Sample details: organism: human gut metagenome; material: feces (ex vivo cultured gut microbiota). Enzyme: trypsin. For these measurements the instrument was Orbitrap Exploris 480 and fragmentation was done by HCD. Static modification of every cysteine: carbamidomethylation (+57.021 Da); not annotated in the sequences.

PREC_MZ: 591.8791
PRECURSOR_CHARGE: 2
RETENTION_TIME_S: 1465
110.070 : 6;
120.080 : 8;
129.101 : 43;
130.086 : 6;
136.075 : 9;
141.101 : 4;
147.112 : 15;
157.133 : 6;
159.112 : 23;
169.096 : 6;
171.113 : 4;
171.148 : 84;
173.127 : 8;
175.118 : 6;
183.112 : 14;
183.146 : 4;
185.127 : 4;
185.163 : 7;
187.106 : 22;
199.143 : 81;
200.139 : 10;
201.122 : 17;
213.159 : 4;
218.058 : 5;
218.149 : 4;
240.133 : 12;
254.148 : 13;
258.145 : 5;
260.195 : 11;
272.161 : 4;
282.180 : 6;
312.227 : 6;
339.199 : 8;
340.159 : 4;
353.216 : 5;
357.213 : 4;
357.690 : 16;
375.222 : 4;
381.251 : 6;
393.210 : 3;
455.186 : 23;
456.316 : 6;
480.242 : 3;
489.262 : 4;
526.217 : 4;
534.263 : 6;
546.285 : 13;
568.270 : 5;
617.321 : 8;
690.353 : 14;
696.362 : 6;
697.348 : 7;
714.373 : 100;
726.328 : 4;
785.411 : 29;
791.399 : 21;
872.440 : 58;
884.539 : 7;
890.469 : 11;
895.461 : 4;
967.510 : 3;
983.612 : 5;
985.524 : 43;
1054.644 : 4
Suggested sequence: KAVVEVTPVLK
ID confidence: 0.90
PTMs: none
Elemental formula: C55H99N13O15
Calculated mass: 1181.7384 Da
Precursor mass error: +4.5 ppm
Share of listed intensity explained: 15%
Cleavages seen: 6 of 10
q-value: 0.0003
Peak identities:
| m/z | ion |
|---|---|
| 147.112 | y1 |
| 260.195 | y2 |
| 456.316 | y4 |
| 884.539 | y8 |
| 983.612 | y9 |
| 1054.644 | y10 |
| 200.139 | b2 |
| 129.101 | y1-H2O |
| 130.086 | y1-NH3 |
| 183.112 | b2-NH3 |
| 282.180 | b3-NH3 |
| 381.251 | b4-NH3 |